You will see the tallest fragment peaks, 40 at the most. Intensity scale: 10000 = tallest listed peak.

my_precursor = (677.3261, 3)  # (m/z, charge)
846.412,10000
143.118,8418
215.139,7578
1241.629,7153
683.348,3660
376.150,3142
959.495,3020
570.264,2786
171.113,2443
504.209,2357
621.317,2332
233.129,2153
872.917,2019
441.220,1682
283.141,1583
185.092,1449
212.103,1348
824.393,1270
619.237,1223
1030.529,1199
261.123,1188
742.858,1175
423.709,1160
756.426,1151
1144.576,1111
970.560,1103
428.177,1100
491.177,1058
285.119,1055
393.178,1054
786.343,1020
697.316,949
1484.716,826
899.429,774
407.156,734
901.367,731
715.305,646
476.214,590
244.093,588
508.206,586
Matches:
#1 GIDPYDQPNAIYIERHE [99%]
PTMs: none
Chemical formula: C90H132N24O30
Monoisotopic mass: 2028.9541 Da
Precursor mass error: +1.2 ppm
Backbone bonds with an ion: 13 of 16
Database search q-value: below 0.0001
Source protein: Sortilin-related receptor (Sorl1, O88307)
Taxon: Mus musculus
Explained peaks:
846.412,10000 <y6>
143.118,8418 <a2>
215.139,7578 <unknown>
1241.629,7153 <y10>
683.348,3660 <y5>
376.150,3142 <int. DPY>
959.495,3020 <y7>
570.264,2786 <y4>
171.113,2443 <b2>
504.209,2357 <int. PYDQ>
621.317,2332 <y10++>
233.129,2153 <int. PY-CO>
872.917,2019 <y14++>
441.220,1682 <y3>
283.141,1583 <int. PNA>
185.092,1449 <unknown>
212.103,1348 <int. PN>
824.393,1270 <y13++>
619.237,1223 <unknown>
1030.529,1199 <y8>
261.123,1188 <int. PY>
742.858,1175 <y12++>
423.709,1160 <y6++>
756.426,1151 <unknown>
1144.576,1111 <y9>
970.560,1103 <unknown>
428.177,1100 <unknown>
491.177,1058 <int. DPYD>
285.119,1055 <y2>
393.178,1054 <unknown>
786.343,1020 <unknown>
697.316,949 <unknown>
1484.716,826 <y12>
899.429,774 <unknown>
407.156,734 <int. YDQ>
901.367,731 <unknown>
715.305,646 <int. PYDQPN>
476.214,590 <unknown>
244.093,588 <int. DQ>
508.206,586 <unknown>

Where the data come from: The peptides under study were measured in the absence of a protease digestion step. Mass spectrometer used: Q Exactive.